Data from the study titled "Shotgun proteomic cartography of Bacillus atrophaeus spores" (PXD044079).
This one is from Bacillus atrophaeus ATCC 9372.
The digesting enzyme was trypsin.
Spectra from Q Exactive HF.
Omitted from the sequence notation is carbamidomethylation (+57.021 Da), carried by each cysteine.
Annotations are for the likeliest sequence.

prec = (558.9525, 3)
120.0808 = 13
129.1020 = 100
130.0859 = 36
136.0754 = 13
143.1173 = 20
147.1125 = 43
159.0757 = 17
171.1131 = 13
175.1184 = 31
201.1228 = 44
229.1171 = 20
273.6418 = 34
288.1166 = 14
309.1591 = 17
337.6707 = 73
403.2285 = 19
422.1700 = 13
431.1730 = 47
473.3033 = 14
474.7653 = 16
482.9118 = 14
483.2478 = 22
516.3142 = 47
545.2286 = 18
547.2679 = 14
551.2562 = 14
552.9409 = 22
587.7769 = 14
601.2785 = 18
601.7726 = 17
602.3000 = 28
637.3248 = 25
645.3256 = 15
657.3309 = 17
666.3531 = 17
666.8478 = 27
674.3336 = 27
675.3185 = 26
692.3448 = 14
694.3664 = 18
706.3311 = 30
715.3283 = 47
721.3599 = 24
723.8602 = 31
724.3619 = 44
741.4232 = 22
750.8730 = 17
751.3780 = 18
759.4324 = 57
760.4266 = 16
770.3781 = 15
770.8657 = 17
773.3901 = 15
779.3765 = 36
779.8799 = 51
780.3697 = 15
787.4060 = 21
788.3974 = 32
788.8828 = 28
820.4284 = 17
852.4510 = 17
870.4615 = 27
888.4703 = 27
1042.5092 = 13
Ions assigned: 129.10 is y1-H2O, 130.09 is y1-NH3, 147.11 is y1, 201.12 is a2, 229.12 is b2, 473.30 is y4, 482.91 is y12+++, 483.25 is y12+++ 13C, 545.23 is b9++, 552.94 is precursor-H2O+++, 601.77 is b10++, 602.30 is y10++, 666.35 is y11++, 706.33 is b12-H2O++, 715.33 is b12++, 723.86 is y12++, 724.36 is y12++ 13C, 779.38 is y13-H2O++, 779.88 is y13-NH3++, 788.40 is y13++, 852.45 is y7
Potential peptides:
1. VEDKHVDVEIINVK with a potassium ion in place of a proton (+37.956 Da) (unlocalised) | 0.90
Neutral mass: 1673.836 Da